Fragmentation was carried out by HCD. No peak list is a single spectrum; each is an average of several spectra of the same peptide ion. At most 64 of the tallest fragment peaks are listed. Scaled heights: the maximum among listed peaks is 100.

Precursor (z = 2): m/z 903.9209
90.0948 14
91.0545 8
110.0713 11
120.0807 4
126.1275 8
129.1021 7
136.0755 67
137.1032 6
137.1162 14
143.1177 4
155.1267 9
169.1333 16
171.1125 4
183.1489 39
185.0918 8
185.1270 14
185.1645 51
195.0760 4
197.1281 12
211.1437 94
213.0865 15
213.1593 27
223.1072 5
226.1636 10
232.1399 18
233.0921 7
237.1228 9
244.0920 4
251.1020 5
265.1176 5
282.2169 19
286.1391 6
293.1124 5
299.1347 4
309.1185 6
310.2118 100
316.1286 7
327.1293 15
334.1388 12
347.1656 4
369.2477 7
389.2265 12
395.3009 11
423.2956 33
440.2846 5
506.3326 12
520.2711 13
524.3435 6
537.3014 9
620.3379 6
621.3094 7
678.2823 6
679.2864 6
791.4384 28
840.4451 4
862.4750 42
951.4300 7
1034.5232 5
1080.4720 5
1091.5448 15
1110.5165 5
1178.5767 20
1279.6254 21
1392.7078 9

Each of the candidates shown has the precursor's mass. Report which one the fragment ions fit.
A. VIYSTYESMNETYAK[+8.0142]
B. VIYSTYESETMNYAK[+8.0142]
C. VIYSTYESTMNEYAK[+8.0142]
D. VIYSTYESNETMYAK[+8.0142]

The peptide is VIYSTYESNETMYAK[+8.0142] (D).

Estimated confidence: almost certain
What each peak is:
y1	155.13
y2	226.16
y3	389.23
y4	520.27
y5	621.31
y8	951.43
y9	1080.47
b2	213.16
y1-18	137.12
a2	185.16
immonium Y	136.08